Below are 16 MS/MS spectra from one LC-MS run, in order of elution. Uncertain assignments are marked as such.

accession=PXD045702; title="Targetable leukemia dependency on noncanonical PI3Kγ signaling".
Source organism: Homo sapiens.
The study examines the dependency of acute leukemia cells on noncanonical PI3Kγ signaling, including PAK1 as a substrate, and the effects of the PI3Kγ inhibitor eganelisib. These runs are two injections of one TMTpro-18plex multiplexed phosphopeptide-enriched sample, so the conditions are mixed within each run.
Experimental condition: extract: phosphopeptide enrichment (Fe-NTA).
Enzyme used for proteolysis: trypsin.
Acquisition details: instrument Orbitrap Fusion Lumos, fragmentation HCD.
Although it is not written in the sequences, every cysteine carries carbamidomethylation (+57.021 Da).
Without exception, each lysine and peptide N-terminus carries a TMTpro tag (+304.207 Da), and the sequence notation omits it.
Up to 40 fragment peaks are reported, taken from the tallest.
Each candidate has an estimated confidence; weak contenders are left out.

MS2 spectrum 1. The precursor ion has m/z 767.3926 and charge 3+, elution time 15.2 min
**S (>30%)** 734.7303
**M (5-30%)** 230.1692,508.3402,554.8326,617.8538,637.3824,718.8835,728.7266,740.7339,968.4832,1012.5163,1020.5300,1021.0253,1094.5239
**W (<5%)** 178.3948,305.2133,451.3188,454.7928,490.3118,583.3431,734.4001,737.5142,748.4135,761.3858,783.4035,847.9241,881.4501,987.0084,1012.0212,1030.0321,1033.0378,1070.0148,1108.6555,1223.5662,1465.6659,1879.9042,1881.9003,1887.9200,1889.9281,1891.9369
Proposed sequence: KGNAEGS[Phospho]SDEEGK
How sure: very strong
Runners-up: none in contention
Mods: phosphorylation on S7
Calculated monoisotopic mass: 2299.1515 Da
Protein: Hepatoma-derived growth factor (HDGF, P51858)
Location: 126-138
Order not fixed by the main ion series: G2-N3, D9-E10
Assigned peaks: 305.2133 whole tag, 451.3188 y1, 454.7928 b3++, 490.3118 b4++, 508.3402 y2, 554.8326 b5++, 583.3431 b6++, 617.8538 b7-H3PO4++, 637.3824 y3, 718.8835 b9-H3PO4++, 734.7303 p-H3PO4+++, 737.5142 b1, 748.4135 y4-H2O, 761.3858 p-H2O+++, 783.4035 b10-H3PO4++, 847.9241 b11-H3PO4++, 881.4501 y5, 968.4832 y6, 1094.5239 y8-H3PO4, 1108.6555 b5, 1223.5662 y9-H3PO4, 1465.6659 y12-H3PO4

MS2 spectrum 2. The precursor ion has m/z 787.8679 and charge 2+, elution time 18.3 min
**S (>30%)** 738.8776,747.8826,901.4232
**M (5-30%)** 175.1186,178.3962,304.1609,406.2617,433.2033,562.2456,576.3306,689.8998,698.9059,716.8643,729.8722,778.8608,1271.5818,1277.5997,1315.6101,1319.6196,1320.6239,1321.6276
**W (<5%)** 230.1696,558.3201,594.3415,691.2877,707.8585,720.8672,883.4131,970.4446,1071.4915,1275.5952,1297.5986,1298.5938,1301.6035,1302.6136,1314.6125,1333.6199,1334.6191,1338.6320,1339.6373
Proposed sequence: TTS[Phospho]PLEEEER
How sure: very strong
Runners-up: none in contention
Mods: phosphorylation on S3
Calculated monoisotopic mass: 1573.7197 Da
Protein: Apoptotic chromatin condensation inducer in the nucleus (ACIN1, Q9UKV3)
Location: 363-372
Order not fixed by the main ion series: T2-S3, P4-L5
Assigned peaks: 175.1186 y1, 304.1609 y2, 406.2617 b1, 433.2033 y3, 562.2456 y4, 576.3306 b3-H3PO4, 691.2877 y5, 738.8776 p-H3PO4++, 778.8608 p-H2O++, 883.4131 y7-H2O, 901.4232 y7, 970.4446 y8-H3PO4, 1071.4915 y9-H3PO4, 1271.5818 b8

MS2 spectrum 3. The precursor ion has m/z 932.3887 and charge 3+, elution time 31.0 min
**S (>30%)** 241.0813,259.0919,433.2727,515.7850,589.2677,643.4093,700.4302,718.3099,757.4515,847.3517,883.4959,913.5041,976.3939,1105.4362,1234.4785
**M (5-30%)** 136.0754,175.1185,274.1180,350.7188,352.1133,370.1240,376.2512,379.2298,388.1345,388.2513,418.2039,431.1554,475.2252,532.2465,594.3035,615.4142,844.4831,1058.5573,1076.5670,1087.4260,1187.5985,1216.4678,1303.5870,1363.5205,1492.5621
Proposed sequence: AGPLGGSS[Phospho]YEEEEEEEEGGGGGER
How sure: strong
Runners-up: none in contention
Mods: phosphorylation on S8
Calculated monoisotopic mass: 2794.1415 Da
Protein: Nectin-1 (NECTIN1, Q15223)
Location: 428-451
Order not fixed by the main ion series: P3-L4, S8-E10, G21-E23
Assigned peaks: 136.0754 immonium Y, 175.1185 y1, 241.0813 internal EE-H2O, 259.0919 internal EE, 370.1240 internal EEE-H2O, 376.2512 b1, 388.1345 internal EEE, 418.2039 y4, 433.2727 b2, 475.2252 y5, 532.2465 y6, 589.2677 y7, 615.4142 a4, 643.4093 b4, 700.4302 b5, 718.3099 y8, 757.4515 b6, 844.4831 b7, 847.3517 y9, 913.5041 b8-H3PO4, 976.3939 y10, 1076.5670 b9-H3PO4, 1087.4260 y11-H2O, 1105.4362 y11, 1216.4678 y12-H2O, 1234.4785 y12, 1303.5870 b10, 1363.5205 y13, 1492.5621 y14

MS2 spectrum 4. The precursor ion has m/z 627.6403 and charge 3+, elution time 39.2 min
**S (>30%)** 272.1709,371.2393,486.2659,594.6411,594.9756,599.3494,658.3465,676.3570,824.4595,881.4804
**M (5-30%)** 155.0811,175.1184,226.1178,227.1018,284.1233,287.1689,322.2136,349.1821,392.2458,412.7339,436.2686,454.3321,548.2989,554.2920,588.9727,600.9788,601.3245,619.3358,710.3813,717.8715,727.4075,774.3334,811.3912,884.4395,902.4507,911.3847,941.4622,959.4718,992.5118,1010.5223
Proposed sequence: SSS[Phospho]AGPEGPQLDVPR
How sure: weak
Runners-up: SS[Phospho]SAGPEGPQLDVPR (weak)
The peaks do not settle the modification site.
Protein: Protein CBFA2T3 (CBFA2T3, O75081)
Location: 457-471
Assigned peaks, taking the likeliest candidate: 155.0811 internal GP, 175.1184 y1, 226.1178 internal PQ, 227.1018 internal PE, 272.1709 y2, 284.1233 internal GPE, 371.2393 y3, 392.2458 b1, 412.7339 y7++, 486.2659 y4, 548.2989 b3-H3PO4, 554.2920 y10++, 594.9756 p-H3PO4+++, 599.3494 y5, 619.3358 b4-H3PO4, 676.3570 b5-H3PO4, 710.3813 y6-NH3, 727.4075 y6, 774.3334 b5, 824.4595 y7, 881.4804 y8, 902.4507 b7-H3PO4, 959.4718 b8-H3PO4, 992.5118 y9-H2O, 1010.5223 y9

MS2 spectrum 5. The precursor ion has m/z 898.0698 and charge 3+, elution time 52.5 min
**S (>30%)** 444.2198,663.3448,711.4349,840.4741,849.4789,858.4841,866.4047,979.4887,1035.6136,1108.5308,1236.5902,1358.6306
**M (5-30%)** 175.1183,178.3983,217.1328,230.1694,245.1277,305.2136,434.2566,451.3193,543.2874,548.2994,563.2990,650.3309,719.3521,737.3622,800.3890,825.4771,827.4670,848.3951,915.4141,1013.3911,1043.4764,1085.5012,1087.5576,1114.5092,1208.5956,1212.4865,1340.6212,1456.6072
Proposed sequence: EESSELEQPFAQDTS[Phospho]SVGPDR
How sure: weak
Runners-up: EESSELEQPFAQDTSS[Phospho]VGPDR (very weak); EESSELEQPFAQDT[Phospho]SSVGPDR (very weak)
The peaks do not settle the modification site.
Assigned peaks, taking the likeliest candidate: 175.1183 y1, 217.1328 internal PF-CO, 245.1277 internal PF, 305.2136 whole tag, 434.2566 b1, 444.2198 y4, 543.2874 y5, 563.2990 b2, 650.3309 b3, 719.3521 b4-H2O, 737.3622 b4, 800.3890 y8-H3PO4, 848.3951 b5-H2O, 866.4047 b5, 915.4141 y9-H3PO4, 979.4887 b6, 1013.3911 y9, 1043.4764 y10-H3PO4, 1108.5308 b7, 1114.5092 y11-H3PO4, 1208.5956 a8, 1212.4865 y11, 1236.5902 b8, 1358.6306 y13-H3PO4, 1456.6072 y13

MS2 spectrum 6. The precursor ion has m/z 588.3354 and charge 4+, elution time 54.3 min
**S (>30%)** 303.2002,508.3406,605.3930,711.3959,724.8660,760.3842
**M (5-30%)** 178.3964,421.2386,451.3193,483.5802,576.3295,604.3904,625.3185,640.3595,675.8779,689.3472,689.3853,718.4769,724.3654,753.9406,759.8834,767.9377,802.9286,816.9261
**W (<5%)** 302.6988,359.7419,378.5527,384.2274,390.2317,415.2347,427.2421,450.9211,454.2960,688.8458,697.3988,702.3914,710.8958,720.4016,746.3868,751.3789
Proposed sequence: KTS[Phospho]EDQAAILPGK
How sure: moderate
Runners-up: KT[Phospho]SEDQAAILPGK (very weak)
The peaks do not settle the modification site.
Protein: Nuclear factor of activated T-cells, cytoplasmic 3 (NFATC3, Q12968)
Location: 342-354
Assigned peaks, taking the likeliest candidate: 303.2002 y3++, 359.7419 y4++, 451.3193 y1, 454.2960 b3-H3PO4++, 508.3406 y2, 576.3295 b5-H3PO4++, 605.3930 y3, 625.3185 b5++, 640.3595 b6-H3PO4++, 675.8779 b7-H3PO4++, 689.3472 b6++, 711.3959 b8-H3PO4++, 718.4769 y4, 724.8660 b7++, 751.3789 b8-H2O++, 760.3842 b8++, 767.9377 b9-H3PO4++, 816.9261 b9++

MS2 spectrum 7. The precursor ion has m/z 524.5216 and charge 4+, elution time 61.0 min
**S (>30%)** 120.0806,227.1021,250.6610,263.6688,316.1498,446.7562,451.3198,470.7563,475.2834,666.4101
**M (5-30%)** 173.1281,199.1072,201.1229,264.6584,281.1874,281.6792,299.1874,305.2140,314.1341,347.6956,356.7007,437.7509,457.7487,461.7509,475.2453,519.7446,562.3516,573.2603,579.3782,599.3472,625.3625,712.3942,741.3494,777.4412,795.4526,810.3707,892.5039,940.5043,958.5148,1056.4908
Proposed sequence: TS[Phospho]PASLDFPESQK
How sure: strong
Runners-up: T[Phospho]SPASLDFPESQK (very weak)
The peaks do not settle the modification site.
Mods: phosphorylation on S2
Calculated monoisotopic mass: 2094.0531 Da
Protein: Chromosome alignment-maintaining phosphoprotein 1 (CHAMP1, Q96JM3)
Location: 458-470
Order not fixed by the main ion series: T1-S2, P3-A4, S5-D7
Assigned peaks, taking the likeliest candidate: 120.0806 immonium F, 173.1281 internal SL-CO, 199.1072 internal PE-CO, 201.1229 internal SL, 227.1021 internal PE, 281.6792 y2-NH3++, 305.2140 whole tag, 314.1341 internal PES, 316.1498 internal SLD, 437.7509 y5-H2O++, 446.7562 y5++, 451.3198 y1, 475.2834 b2-H3PO4, 562.3516 y2-NH3, 573.2603 b2, 579.3782 y2, 666.4101 y3, 741.3494 b4, 777.4412 y4-H2O, 795.4526 y4, 810.3707 b5-H2O, 892.5039 y5, 958.5148 b7-H3PO4, 1056.4908 b7

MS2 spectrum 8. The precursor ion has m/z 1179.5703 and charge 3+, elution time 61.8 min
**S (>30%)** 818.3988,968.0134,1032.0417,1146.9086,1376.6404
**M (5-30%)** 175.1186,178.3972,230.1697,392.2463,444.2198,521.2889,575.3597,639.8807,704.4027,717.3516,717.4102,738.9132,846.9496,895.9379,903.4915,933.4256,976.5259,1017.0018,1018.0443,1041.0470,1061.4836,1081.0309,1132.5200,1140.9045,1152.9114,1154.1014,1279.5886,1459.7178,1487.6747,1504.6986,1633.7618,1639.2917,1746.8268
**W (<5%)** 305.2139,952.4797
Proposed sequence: SEPVKEES[Phospho]SELEQPFAQDTSSVGPDR
How sure: strong
Runners-up: none in contention
Mods: phosphorylation on S8
Calculated monoisotopic mass: 3535.6853 Da
Order not fixed by the main ion series: P3-V4, S8-E10, S20-V22, G23-D25
Assigned peaks: 175.1186 y1, 305.2139 whole tag, 392.2463 b1, 444.2198 y4, 521.2889 b2, 575.3597 b5++, 639.8807 b6++, 704.4027 b7++, 717.3516 y7, 717.4102 b4, 738.9132 b8-H3PO4++, 818.3988 y8, 846.9496 b10-H3PO4++, 895.9379 b10++, 903.4915 b11-H3PO4++, 933.4256 y9, 952.4797 b11++, 968.0134 b12-H3PO4++, 1017.0018 b12++, 1032.0417 b13-H3PO4++, 1061.4836 y10, 1081.0309 b13++, 1132.5200 y11, 1146.9086 p-H3PO4+++, 1154.1014 b15-H3PO4++, 1279.5886 y12, 1376.6404 y13, 1459.7178 y24-H3PO4++, 1487.6747 y14-NH3, 1504.6986 y14, 1746.8268 y16

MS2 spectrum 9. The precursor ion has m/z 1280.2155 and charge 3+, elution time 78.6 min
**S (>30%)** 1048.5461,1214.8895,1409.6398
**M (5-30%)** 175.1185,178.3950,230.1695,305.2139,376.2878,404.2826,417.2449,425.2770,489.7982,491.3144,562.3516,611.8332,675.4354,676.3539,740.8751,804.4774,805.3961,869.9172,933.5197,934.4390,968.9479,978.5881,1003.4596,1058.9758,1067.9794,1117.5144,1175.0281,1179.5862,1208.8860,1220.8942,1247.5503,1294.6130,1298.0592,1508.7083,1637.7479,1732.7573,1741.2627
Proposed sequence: VSALEEDMDDVES[Phospho]S[Phospho]EEEEEEDEKLER
How sure: very strong
Runners-up: none in contention
Mods: phosphorylation on S13 and phosphorylation on S14
Calculated monoisotopic mass: 3837.6085 Da
Protein: Pre-mRNA-splicing factor 38A (PRPF38A, Q8NAV1)
Location: 181-206
Order not fixed by the main ion series: E20-D21, L24-E25
Assigned peaks: 175.1185 y1, 305.2139 whole tag, 376.2878 a1, 404.2826 b1, 417.2449 y3, 425.2770 y4++, 489.7982 y5++, 491.3144 b2, 562.3516 b3, 611.8332 y7++, 675.4354 b4, 676.3539 y8++, 740.8751 y9++, 804.4774 b5, 805.3961 y10++, 869.9172 y11++, 933.5197 b6, 934.4390 y12++, 968.9479 y13-H3PO4++, 978.5881 y5, 1048.5461 b7, 1179.5862 b8, 1247.5503 p-H3PO4+++, 1294.6130 b9, 1409.6398 b10, 1508.7083 b11, 1637.7479 b12

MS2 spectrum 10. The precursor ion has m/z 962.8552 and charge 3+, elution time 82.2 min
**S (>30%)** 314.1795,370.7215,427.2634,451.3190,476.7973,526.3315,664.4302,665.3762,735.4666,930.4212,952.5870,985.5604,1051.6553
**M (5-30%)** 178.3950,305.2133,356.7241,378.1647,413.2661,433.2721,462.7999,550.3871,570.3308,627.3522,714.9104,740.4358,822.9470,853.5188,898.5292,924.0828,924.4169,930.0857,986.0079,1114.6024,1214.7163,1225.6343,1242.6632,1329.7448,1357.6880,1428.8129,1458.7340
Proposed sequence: GAHGIIVVYDVTDQESYANVK
How sure: very strong
Runners-up: none in contention
Mods: only the fixed ones
Calculated monoisotopic mass: 2885.5420 Da
Protein: Ras-related protein Rab-1B (RAB1B, Q9H0U4)
Location: 80-100
Order not fixed by the main ion series: G1-A2
Assigned peaks: 305.2133 whole tag, 314.1795 b4++, 370.7215 b5++, 378.1647 internal VYD, 427.2634 b6++, 433.2721 b2, 451.3190 y1, 476.7973 b7++, 526.3315 b8++, 550.3871 y2, 570.3308 b3, 627.3522 b4, 664.4302 y3, 665.3762 b10++, 714.9104 b11++, 735.4666 y4, 740.4358 b5, 822.9470 b13++, 853.5188 b6, 898.5292 y5, 952.5870 b7, 985.5604 y6, 986.0079 b16-H2O++, 1051.6553 b8, 1114.6024 y7, 1214.7163 b9, 1225.6343 y8-NH3, 1242.6632 y8, 1329.7448 b10, 1357.6880 y9, 1428.8129 b11, 1458.7340 y10

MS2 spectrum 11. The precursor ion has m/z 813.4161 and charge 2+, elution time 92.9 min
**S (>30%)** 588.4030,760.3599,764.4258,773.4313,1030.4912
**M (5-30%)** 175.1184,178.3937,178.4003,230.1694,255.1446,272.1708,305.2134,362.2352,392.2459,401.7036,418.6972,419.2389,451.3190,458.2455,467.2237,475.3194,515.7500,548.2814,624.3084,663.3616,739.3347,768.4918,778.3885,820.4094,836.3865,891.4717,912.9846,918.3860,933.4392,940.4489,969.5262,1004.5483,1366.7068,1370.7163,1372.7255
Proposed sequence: GLLPT[Phospho]PDEFPR
How sure: very strong
Runners-up: none in contention
Mods: phosphorylation on T5
Calculated monoisotopic mass: 1624.8187 Da
Protein: pre-mRNA 3' end processing protein WDR33 (WDR33, Q9C0J8)
Location: 1162-1172
Order not fixed by the main ion series: P4-T5, P6-D7
Assigned peaks: 175.1184 y1, 255.1446 y2-NH3, 272.1708 y2, 305.2134 whole tag, 362.2352 b1, 419.2389 y3, 475.3194 b2, 548.2814 y4, 588.4030 b3, 760.3599 y6, 764.4258 p-H3PO4++, 768.4918 b5-H3PO4, 940.4489 y8-H3PO4

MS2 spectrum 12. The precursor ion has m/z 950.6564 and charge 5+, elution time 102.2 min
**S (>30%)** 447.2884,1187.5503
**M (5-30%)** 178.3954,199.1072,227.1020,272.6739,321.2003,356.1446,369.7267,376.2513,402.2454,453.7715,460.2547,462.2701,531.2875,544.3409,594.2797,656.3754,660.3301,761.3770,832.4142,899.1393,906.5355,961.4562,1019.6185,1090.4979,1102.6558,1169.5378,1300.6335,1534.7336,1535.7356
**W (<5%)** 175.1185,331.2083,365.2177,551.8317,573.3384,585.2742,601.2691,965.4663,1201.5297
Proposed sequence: AAPPPPALT[Phospho]PDSQTVDSSCKT[Phospho]PEVSFLPEEATEEAGVR
How sure: very weak
Runners-up: AAPPPPALT[Phospho]PDSQTVDS[Phospho]SCKTPEVSFLPEEATEEAGVR (very weak); AAPPPPALT[Phospho]PDS[Phospho]QTVDSSCKTPEVSFLPEEATEEAGVR (very weak); AAPPPPALT[Phospho]PDSQTVDSS[Phospho]CKTPEVSFLPEEATEEAGVR (very weak)
The peaks do not settle the modification site.
Assigned peaks, taking the likeliest candidate: 175.1185 y1, 199.1072 internal PE-CO, 227.1020 internal PE, 331.2083 y3, 356.1446 internal PEE, 376.2513 b1, 402.2454 y4, 447.2884 b2, 460.2547 internal PPPPA, 531.2875 y5, 544.3409 b3, 573.3384 internal PPPPAL, 585.2742 y11-H2O++, 594.2797 y11++, 660.3301 y6, 761.3770 y7, 832.4142 y8, 906.5355 b7, 961.4562 y9, 1019.6185 b8, 1090.4979 y10, 1102.6558 b9-H3PO4, 1169.5378 y11-H2O, 1187.5503 y11, 1300.6335 y12, 1534.7336 y14, 1535.7356 y14 isotope

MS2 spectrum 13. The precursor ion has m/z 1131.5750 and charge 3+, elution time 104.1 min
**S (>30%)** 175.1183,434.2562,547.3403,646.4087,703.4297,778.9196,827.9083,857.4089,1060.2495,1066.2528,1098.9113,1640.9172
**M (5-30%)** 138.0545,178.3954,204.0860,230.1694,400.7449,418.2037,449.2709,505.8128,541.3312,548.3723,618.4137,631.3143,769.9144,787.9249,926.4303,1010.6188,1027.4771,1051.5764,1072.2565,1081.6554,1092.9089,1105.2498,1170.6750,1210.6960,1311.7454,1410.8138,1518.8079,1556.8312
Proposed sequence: ELVGPPLAETVFT[Phospho]PKTS[Phospho]PENVQDR
How sure: very strong
Runners-up: none in contention
Mods: phosphorylation on T13 and phosphorylation on S17
Calculated monoisotopic mass: 3391.6963 Da
Protein: E3 SUMO-protein ligase RanBP2 (RANBP2, P49792)
Location: 1384-1407
Order not fixed by the main ion series: P5-L7, F12-T13, P14-S17, P18-E19, N20-V21, Q22-D23
Assigned peaks: 175.1183 y1, 418.2037 y3, 434.2562 b1, 547.3403 b2, 618.4137 a3, 631.3143 y5, 646.4087 b3, 703.4297 b4, 778.9196 y11-H3PO4++, 827.9083 y11++, 857.4089 y7, 926.4303 y8-H3PO4, 1010.6188 b7, 1027.4771 y9-H3PO4, 1081.6554 b8, 1098.9113 p-H3PO4+++, 1210.6960 b9, 1311.7454 b10, 1410.8138 b11, 1556.8312 y11-H3PO4, 1640.9172 b13-H3PO4

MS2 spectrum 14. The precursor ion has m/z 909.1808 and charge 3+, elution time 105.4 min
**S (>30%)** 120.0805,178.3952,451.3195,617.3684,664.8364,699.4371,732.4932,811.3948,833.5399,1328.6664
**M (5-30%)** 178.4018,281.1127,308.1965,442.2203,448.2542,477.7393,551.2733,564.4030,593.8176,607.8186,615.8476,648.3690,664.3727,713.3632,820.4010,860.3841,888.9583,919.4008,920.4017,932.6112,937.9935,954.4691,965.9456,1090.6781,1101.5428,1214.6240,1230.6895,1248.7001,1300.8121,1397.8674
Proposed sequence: RSS[Phospho]PAAFINPPIGTVTPALK
How sure: moderate
Runners-up: RS[Phospho]SPAAFINPPIGTVTPALK (very weak)
The peaks do not settle the modification site.
Protein: Polymerase delta-interacting protein 3 (POLDIP3, Q9BY77)
Location: 125-144
Assigned peaks, taking the likeliest candidate: 120.0805 immonium F, 308.1965 internal PPI, 442.2203 b5++, 451.3195 y1, 477.7393 b6++, 551.2733 b7++, 564.4030 y2, 607.8186 b8++, 615.8476 b9-H3PO4++, 617.3684 b3-H3PO4, 664.3727 b10-H3PO4++, 664.8364 b9++, 699.4371 y11++, 713.3632 b10++, 732.4932 y4, 833.5399 y5, 888.9583 b14-NH3++, 932.6112 y6, 937.9935 b15-H2O++, 954.4691 b6, 1090.6781 y8, 1101.5428 b7, 1214.6240 b8, 1230.6895 b9-H3PO4, 1300.8121 y10, 1328.6664 b9, 1397.8674 y11

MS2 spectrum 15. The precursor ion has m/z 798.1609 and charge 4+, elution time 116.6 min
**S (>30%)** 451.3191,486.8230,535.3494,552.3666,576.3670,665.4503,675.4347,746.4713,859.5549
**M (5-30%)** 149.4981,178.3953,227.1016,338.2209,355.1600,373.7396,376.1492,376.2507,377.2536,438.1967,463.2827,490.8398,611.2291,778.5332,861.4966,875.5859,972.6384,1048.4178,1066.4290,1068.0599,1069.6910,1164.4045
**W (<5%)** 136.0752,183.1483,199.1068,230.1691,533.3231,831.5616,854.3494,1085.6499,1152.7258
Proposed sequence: ASLVALPEQTAS[Phospho]EEET[Phospho]PPPLLTK
How sure: weak
Runners-up: ASLVALPEQT[Phospho]ASEEET[Phospho]PPPLLTK (very weak); ASLVALPEQT[Phospho]AS[Phospho]EEETPPPLLTK (very weak)
The peaks do not settle the modification site.
Protein: Apoptotic chromatin condensation inducer in the nucleus (ACIN1, Q9UKV3)
Location: 399-421
Assigned peaks, taking the likeliest candidate: 199.1068 internal PE-CO, 227.1016 internal PE, 355.1600 internal PEQ, 376.2507 b1, 451.3191 y1, 463.2827 b2, 486.8230 y6++, 535.3494 y7++, 552.3666 y2, 576.3670 b3, 665.4503 y3, 675.4347 b4, 746.4713 b5, 778.5332 y4, 831.5616 a6, 859.5549 b6, 875.5859 y5, 972.6384 y6, 1069.6910 y7, 1085.6499 b8, 1152.7258 y8-H3PO4

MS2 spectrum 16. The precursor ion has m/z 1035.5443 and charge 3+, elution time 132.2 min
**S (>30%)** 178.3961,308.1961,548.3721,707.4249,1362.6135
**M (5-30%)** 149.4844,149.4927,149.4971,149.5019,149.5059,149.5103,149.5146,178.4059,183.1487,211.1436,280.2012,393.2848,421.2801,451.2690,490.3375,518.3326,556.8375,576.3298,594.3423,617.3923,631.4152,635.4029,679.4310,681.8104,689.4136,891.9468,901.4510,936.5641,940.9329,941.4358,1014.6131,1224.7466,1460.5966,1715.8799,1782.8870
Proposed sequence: TSTLPPLPLPPLLPGDDDMDS[Phospho]PK
How sure: strong
Runners-up: none in contention
Mods: phosphorylation on S21
Calculated monoisotopic mass: 3103.6050 Da
Protein: Cyclin-dependent kinase 12 (CDK12, Q9NYV4)
Location: 624-646
Order not fixed by the main ion series: T1-T3, P5-L7, P8-L9, P10-L13, P14-S21, P22-K23
Assigned peaks: 183.1487 internal LP-CO, 211.1436 internal LP, 308.1961 internal LPP, 421.2801 internal LPPL, 518.3326 internal PPLPL, 548.3721 y2, 576.3298 b3-H2O, 594.3423 b3, 617.3923 y3-H3PO4, 631.4152 internal PLPPLL, 679.4310 a4, 681.8104 y10-H3PO4++, 689.4136 b4-H2O, 707.4249 b4, 891.9468 y14-H3PO4++, 940.9329 y14++, 941.4358 y14++ isotope, 1014.6131 b7, 1224.7466 b9, 1362.6135 y10-H3PO4, 1460.5966 y10, 1782.8870 y14-H3PO4